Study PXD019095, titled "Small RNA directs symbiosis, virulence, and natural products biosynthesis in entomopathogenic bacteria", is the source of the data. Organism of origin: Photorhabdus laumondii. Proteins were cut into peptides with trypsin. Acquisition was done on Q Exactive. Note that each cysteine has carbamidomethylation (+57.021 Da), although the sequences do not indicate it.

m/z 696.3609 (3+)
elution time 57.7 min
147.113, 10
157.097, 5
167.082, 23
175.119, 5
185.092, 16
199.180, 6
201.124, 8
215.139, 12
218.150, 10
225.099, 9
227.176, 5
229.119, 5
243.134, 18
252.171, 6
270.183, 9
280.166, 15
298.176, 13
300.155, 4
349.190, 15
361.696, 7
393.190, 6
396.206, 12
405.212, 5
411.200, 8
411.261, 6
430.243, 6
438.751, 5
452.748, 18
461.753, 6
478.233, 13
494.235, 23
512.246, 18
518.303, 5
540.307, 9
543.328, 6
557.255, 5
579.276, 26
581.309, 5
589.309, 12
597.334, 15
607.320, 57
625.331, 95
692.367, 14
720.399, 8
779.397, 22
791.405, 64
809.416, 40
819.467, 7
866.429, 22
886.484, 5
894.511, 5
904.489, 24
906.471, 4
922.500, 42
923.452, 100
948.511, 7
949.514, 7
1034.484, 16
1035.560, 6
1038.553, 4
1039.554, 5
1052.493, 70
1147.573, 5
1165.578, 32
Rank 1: HSSVTIPSILEGSSLTEMAK
Conf.: 0.99
Chemical formula: C89H151N23O32S
Monoisotopic mass: 2086.0616 Da
Explained intensity: 89%
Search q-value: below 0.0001
From protein: Alpha/beta fold hydrolase (GPY51_00740, A0A6L9JI64)
Protein positions: 27-46
Taxon: Photorhabdus laumondii
Order taken from the database: H1-S2, S3-V4
Annotated peaks: y1 at 147.11 | y2 at 218.15 | y3 at 349.19 | y4 at 478.23 | y5 at 579.28 | y6 at 692.37 | y7 at 779.40 | y8 at 866.43 | y9 at 923.45 | y10 at 1052.49 | y11 at 1165.58 | b2 at 225.10 | b4 at 411.20 | b5 at 512.25 | b6 at 625.33 | b7^2+ at 361.70 | b8 at 809.42 | b8^2+ at 405.21 | b9 at 922.50 | b9^2+ at 461.75 | y2-17 at 201.12 | y10-18 at 1034.48 | y11-18 at 1147.57 | b4-18 at 393.19 | b5-18 at 494.24 | b6-18 at 607.32 | b8-18 at 791.41 | b8-18^2+ at 396.21 | b9-18 at 904.49 | b9-18^2+ at 452.75 | a6 at 597.33 | a9 at 894.51 | int(PS-28) at 157.10 | int(PS-18) at 167.08 | int(PS) at 185.09 | int(IL-28) at 199.18 | int(TI) at 215.14 | int(IL) at 227.18 | int(LE) at 243.13 | int(IPS-18) at 280.17 | int(IPS) at 298.18 | int(LEG) at 300.16 | int(VTIP) at 411.26 | int(PSILE) at 540.31